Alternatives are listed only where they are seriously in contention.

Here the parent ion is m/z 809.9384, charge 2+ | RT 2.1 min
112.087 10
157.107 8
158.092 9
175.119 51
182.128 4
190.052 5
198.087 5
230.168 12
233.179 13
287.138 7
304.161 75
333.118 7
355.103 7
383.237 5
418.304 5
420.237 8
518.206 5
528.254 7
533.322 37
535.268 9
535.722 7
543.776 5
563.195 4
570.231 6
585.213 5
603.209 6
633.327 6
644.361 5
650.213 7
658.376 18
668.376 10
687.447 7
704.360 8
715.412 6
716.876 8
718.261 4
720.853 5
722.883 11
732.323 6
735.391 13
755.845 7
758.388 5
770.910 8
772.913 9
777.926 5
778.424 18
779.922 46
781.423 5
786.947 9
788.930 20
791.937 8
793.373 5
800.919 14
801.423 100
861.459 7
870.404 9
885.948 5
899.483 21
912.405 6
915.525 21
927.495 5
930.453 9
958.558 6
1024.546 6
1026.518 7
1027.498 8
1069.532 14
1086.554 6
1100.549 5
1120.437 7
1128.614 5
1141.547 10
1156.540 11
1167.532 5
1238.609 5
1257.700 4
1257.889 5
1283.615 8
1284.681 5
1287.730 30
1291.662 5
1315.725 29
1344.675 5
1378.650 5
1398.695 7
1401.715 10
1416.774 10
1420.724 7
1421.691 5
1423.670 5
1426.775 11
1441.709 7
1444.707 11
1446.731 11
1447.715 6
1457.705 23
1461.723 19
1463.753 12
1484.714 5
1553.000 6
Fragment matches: y1+ +R (175.119), y2+ +E (304.161), y5+ +ISE (633.327), y6+ +A (704.360), y8+ +PE (930.453), y9+ +R (1086.554), y9++ (543.776), b1+ +[TMTpro]-I (418.304), b2+ +D (533.322), b5+ +RPE (915.525), b9+ (1315.725), b10++ +E (722.883), y1-H2O+ (157.107), y1-NH3+ (158.092), y2-NH3+ (287.138), y9-NH3+ (1069.532), y9-NH3++ (535.268), b10-H2O+ (1426.775), a9+ (1287.730), parent-H2O++ (800.919), parent-NH3++ (801.423), R-NH3 immonium (112.087)
Peptide: [TMTpro]-IDRPEAISEER (confidence 0.99)
Modified residues: a TMTpro tag on the N-terminus
Molecular formula: C62[13C]7H116N18[15N]2O24
Monoisotopic mass: 1617.8647 Da
Mass error: -1.5 ppm
Share of listed intensity explained: 42%
Protein's organism: Homo sapiens
Neutral mass: 1617.862 Da
Residues whose order the peaks leave open: P4-E5, I7-E9

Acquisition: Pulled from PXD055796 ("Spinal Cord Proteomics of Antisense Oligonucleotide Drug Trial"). Organism of origin: Homo sapiens. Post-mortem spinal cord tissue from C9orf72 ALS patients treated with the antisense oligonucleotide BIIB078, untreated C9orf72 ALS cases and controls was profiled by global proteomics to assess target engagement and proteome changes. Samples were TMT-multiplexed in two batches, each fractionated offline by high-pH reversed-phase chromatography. Recorded for this sample: run type: fraction series; material: spinal cord tissue; extract: high-pH reversed-phase peptide fraction; fraction: 43. The digestion used trypsin. Which instrument and fragmentation? Orbitrap Astral and HCD.